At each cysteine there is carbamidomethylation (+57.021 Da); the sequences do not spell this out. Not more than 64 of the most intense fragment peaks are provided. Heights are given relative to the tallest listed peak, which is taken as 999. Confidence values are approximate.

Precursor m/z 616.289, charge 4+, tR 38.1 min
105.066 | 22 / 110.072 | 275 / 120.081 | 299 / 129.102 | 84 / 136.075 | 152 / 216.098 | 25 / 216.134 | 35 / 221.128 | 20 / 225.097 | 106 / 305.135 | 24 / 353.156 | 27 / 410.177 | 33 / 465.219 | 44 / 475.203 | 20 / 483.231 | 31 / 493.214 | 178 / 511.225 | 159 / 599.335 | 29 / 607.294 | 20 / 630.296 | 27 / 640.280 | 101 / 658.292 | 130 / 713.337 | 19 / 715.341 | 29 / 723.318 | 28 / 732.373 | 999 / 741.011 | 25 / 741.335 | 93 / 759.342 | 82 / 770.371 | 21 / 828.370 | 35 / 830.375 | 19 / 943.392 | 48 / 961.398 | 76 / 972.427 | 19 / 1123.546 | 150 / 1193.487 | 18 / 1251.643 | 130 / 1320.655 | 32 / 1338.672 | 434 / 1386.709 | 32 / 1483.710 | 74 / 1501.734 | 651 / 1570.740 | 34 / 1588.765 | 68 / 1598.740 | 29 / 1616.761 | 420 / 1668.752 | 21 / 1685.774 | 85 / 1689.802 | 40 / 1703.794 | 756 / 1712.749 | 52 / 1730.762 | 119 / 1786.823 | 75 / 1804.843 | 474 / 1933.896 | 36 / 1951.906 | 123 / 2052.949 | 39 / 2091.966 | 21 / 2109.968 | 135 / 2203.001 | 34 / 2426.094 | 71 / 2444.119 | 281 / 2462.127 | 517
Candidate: HSQGTFTSDYSKYLDSRRAQD (confident, 99%)
Mods: none
Formula: C104H156N32O38
Explained intensity: 87%
Cleavages seen: 12 of 20
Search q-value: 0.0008
Order taken from the database: H1-S2, Y13-D15, S16-D21
Fragment ions:
mz,ion
110.072,immonium H
120.081,immonium F
136.075,immonium Y
216.098,int. SQ
216.134,int. SK
225.097,b2+
353.156,b3+
410.177,b4+
483.231,a5+
493.214,b5-H2O+
511.225,b5+
630.296,a6+
640.280,b6-H2O+
658.292,b6+
715.341,y6-NH3+
732.373,y6+
741.335,b7-H2O+
759.342,b7+
830.375,y7-NH3+
943.392,b9-H2O+
961.398,b9+
1123.546,y9+
1193.487,b11-H2O+
1251.643,y10+
1320.655,y11-H2O+
1338.672,y11+
1501.734,y12+
1616.761,y13+
1685.774,y14-H2O+
1703.794,y14+
1712.749,b15-H2O+
1730.762,b15+
1786.823,y15-H2O+
1804.843,y15+
1933.896,y16-H2O+
1951.906,y16+
2052.949,y17+
2091.966,y18-H2O+
2109.968,y18+
2462.127,p+

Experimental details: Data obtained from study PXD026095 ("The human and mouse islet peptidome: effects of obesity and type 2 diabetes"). The study's record names Homo sapiens and Mus musculus. Which protease was used? None; the peptides were measured undigested. Acquired on Q Exactive.